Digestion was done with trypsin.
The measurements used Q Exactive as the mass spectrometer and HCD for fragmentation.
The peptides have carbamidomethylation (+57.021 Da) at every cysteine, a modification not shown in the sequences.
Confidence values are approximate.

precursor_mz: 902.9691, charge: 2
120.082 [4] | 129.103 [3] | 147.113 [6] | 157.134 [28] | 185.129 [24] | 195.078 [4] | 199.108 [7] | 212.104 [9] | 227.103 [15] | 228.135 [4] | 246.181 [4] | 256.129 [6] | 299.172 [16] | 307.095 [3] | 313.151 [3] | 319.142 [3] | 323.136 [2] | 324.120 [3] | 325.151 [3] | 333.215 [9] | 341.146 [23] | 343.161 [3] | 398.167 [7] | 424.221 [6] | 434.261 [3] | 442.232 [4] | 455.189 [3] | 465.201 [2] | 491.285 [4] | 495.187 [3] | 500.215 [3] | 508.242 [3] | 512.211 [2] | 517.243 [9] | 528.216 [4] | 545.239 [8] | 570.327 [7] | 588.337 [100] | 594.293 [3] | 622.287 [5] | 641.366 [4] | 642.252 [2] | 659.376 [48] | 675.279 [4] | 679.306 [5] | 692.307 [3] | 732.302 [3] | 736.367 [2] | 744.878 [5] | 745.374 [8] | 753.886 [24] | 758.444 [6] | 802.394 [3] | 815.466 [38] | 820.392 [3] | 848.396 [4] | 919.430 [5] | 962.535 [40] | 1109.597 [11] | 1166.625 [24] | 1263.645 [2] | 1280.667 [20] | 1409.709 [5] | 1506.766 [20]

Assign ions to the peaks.
147.113 y1 +K, 246.181 y2 +V, 333.215 y3 +S, 434.261 y4 +T, 491.285 y5 +G, 588.337 y6 +P, 659.376 y7 +A, 758.444 y8 +V, 815.466 y9 +G, 962.535 y10 +F, 1109.597 y11 +F, 1166.625 y12 +G, 1280.667 y13 +N, 1409.709 y14 +E, 1506.766 y15 +P, 753.886 y15^2, 185.129 b2 +AI, 299.172 b3 +N, 129.103 y1-18, 570.327 y6-18, 641.366 y7-18, 1263.645 y13-17, 744.878 y15-18^2, 745.374 y15-17^2, 802.394 y16-17^2, 508.242 b5-17, 622.287 b6-17, 679.306 b7-17, 157.134 a2, 199.108 int PE-28, 212.104 int NP, 227.103 int PE, 228.135 int IN, 256.129 int PGT, 319.142 int NGF, 323.136 int NPE-18, 341.146 int NPE, 343.161 int PGTS, 398.167 int PENG, 442.232 int PGTSV, 455.189 int NPEN, 545.239 int PENGF, 692.307 int PENGFF, 120.082 imm. F

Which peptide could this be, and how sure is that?
- AINPENGFFGVAPGTSVK	0.99

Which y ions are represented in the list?
y1, y2, y3, y4, y5, y6, y7, y8, y9, y10, y11, y12, y13, y14 and y15.

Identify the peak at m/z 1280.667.
m/z: 1280.667 | Ion: y13 | Description: the last 13 residues (NGFFGVAPGTSVK), charge 1+

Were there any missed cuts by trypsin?
Zero missed sites.